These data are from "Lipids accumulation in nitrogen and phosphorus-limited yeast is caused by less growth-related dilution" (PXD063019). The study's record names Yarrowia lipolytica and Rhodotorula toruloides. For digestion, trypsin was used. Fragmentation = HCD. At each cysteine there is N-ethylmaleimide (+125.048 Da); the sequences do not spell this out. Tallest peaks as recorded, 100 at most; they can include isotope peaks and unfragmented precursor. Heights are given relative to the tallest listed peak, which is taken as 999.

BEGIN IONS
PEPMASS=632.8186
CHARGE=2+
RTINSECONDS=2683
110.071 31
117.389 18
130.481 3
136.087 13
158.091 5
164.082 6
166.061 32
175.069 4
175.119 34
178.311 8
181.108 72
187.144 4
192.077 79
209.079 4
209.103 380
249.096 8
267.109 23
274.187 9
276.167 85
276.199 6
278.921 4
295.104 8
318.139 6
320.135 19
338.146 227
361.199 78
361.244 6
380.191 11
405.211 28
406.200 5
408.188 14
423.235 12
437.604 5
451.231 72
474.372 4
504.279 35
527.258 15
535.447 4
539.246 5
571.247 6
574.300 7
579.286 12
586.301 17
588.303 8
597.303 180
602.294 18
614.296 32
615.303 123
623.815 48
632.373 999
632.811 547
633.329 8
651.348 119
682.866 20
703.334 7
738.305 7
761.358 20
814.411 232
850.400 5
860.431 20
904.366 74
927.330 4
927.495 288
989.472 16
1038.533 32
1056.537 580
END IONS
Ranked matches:
1) AHELYFVETR | 99%
Precursor error: -1.7 ppm; Intensity explained: 55%; Bond coverage: 9 of 9; Neutral mass: 1263.623 Da
Identified fragments:
| m/z | ion |
|---|---|
| 110.071 | imm(H) |
| 158.091 | y(1)-NH3 |
| 175.119 | y(1) |
| 181.108 | a(2) |
| 209.103 | b(2) |
| 249.096 | internal-HE-H2O |
| 267.109 | internal-HE |
| 276.167 | y(2) |
| 320.135 | b(3)-H2O |
| 338.146 | b(3) |
| 380.191 | internal-HEL |
| 405.211 | y(3) |
| 406.200 | internal-ELY |
| 423.235 | a(4) |
| 451.231 | b(4) |
| 504.279 | y(4) |
| 586.301 | a(5) |
| 597.303 | y(9) 2+ |
| 614.296 | b(5) |
| 623.815 | prec-H2O 2+ |
| 651.348 | y(5) |
| 761.358 | b(6) |
| 814.411 | y(6) |
| 860.431 | b(7) |
| 927.495 | y(7) |
| 989.472 | b(8) |
| 1038.533 | y(8)-H2O |
| 1056.537 | y(8) |